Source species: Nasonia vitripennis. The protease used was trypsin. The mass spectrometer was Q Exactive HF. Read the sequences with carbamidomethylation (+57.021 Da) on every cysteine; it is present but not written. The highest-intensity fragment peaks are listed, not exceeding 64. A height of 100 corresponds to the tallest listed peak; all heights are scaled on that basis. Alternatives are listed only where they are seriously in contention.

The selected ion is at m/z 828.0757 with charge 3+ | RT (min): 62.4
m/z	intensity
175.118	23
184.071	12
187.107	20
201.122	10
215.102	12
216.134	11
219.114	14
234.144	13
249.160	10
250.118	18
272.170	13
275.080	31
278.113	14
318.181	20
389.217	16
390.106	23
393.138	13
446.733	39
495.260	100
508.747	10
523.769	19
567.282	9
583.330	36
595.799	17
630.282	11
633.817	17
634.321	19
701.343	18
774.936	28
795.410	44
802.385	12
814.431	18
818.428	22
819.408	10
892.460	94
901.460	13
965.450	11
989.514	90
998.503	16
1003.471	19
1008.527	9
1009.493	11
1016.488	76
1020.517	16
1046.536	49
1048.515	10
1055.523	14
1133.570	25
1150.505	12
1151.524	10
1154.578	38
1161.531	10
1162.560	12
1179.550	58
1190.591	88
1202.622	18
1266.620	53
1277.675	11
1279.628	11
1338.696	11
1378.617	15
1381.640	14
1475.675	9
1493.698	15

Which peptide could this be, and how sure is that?
DVSKGDVLSDYIGSGPPPDTGLHR (confident)

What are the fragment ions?
495.260: y9(2+) | 892.460: y8 | 989.514: y9 | 1190.591: y12 | 1016.488: b10 | 1179.550: b11 | 1046.536: y10 | 795.410: y7 | 446.733: y8(2+) | 583.330: y5 | 1133.570: y11 | 175.118: y1 | 187.107: a2 | 523.769: y10(2+) | 701.343: b7 | 814.431: b8 | 595.799: y12(2+) | 1493.698: b15 | 901.460: b9 | 215.102: b2 | 216.134: int SK | 1161.531: b11-H2O | 508.747: b10(2+) | 201.122: int LS | 567.282: y11(2+)
Likely also present: NCDPNGPLM[Oxidation]MYISK/2 at m/z 828.36, with 234.144: y2 | 275.080: b2 | 390.106: b3 | 998.503: y8 | 1055.523: y9 | 1266.620: y11 | 1381.640: y12